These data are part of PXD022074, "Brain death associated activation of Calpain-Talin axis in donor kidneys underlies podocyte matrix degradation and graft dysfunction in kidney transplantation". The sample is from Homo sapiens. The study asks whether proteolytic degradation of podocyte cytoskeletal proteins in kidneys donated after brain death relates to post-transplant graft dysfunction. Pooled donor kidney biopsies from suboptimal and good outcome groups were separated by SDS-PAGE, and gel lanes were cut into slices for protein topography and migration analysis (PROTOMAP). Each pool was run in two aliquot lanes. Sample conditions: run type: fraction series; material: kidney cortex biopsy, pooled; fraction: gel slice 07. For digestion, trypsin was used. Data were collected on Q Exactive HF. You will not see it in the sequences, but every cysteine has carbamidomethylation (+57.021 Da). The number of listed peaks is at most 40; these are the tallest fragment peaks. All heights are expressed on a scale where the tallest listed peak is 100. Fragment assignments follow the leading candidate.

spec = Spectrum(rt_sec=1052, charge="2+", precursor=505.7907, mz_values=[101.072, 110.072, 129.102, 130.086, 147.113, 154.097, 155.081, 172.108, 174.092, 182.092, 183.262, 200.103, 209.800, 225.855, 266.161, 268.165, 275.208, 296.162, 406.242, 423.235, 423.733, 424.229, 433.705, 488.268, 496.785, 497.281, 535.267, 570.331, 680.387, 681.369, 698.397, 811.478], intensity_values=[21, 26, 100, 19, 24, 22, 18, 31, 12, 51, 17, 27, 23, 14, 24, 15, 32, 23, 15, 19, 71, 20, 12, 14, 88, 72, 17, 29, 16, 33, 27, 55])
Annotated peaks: 129.102 y1-H2O, 496.785 parent-H2O^2, 497.281 parent-NH3^2, 423.733 b8-H2O^2, 811.478 y7, 182.092 b2-H2O, 681.369 y6-NH3, 275.208 y2, 172.108 a2, 570.331 y5, 200.103 b2, 698.397 y6, 110.072 Imm-H, 147.113 y1, 266.161 internal-HK, 296.162 b3-NH3, 101.072 a1, 424.229 b8-NH3^2, 423.235 b4-H2O, 130.086 y1-NH3, 680.387 y6-H2O, 406.242 y7^2
Matches:
1. QAIQASHKK: 0.99
Elemental formula: C43H75N15O13; Cleavages seen: 5 of 8; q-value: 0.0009; Protein's organism: Homo sapiens; Residues the ladder does not order: Q1-A2, A5-H7